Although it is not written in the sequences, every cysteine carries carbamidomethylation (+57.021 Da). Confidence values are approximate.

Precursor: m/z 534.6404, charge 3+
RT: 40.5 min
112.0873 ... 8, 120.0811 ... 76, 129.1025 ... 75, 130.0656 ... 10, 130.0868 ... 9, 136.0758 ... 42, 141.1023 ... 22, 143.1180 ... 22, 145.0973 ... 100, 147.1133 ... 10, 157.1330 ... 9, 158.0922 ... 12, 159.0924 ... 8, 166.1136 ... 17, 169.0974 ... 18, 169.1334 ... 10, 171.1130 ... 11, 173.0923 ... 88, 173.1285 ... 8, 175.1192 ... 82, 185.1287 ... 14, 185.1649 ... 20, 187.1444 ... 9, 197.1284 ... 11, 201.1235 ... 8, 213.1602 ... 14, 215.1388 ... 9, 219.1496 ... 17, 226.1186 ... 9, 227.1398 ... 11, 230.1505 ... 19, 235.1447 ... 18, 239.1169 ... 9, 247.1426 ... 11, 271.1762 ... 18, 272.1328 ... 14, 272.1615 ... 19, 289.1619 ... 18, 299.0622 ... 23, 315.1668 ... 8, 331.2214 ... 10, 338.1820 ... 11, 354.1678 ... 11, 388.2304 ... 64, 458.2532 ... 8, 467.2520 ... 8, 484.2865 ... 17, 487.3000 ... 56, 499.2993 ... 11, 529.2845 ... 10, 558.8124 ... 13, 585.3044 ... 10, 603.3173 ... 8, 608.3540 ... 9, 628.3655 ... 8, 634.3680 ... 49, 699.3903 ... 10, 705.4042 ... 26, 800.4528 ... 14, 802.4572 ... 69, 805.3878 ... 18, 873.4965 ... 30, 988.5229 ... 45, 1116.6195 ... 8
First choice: TAVLTKDAPAFVVNR
P(correct): 0.99
PTMs: none | Monoisotopic mass: 1600.8937 Da | Error: +3.5 ppm | Cleavages seen: 12 of 14 | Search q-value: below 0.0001 | Protein: 3-hydroxyacyl-CoA dehydrogenase NAD-binding domain-containing protein (OGH68_29135, A0ABY6IHF2) | Neutral mass: 1600.899 Da
Ion assignments: 112.0873 = imm. R-NH3; 120.0811 = imm. F; 141.1023 = int. AP-CO; 143.1180 = int. AV-CO; 145.0973 = a2; 158.0922 = y1-NH3; 169.0974 = int. AP; 171.1130 = int. AV; 173.0923 = b2; 175.1192 = y1; 185.1649 = int. VL-CO; 187.1444 = int. LT-CO; 197.1284 = int. LT-H2O; 213.1602 = int. VL; 215.1388 = int. LT; 219.1496 = int. FV-CO; 230.1505 = int. TK; 247.1426 = int. FV; 272.1328 = y2-NH3; 272.1615 = b3; 289.1619 = y2; 315.1668 = int. KDA; 388.2304 = y3; 487.3000 = y4; 558.8124 = y10^2; 634.3680 = y5; 705.4042 = y6; 800.4528 = b8; 802.4572 = y7; 873.4965 = y8; 988.5229 = y9; 1116.6195 = y10

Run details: Taxonomy: Streptomyces peucetius subsp. caesius. Proteins were subjected to digestion with trypsin. Instrument: Q Exactive HF (fragmentation by HCD).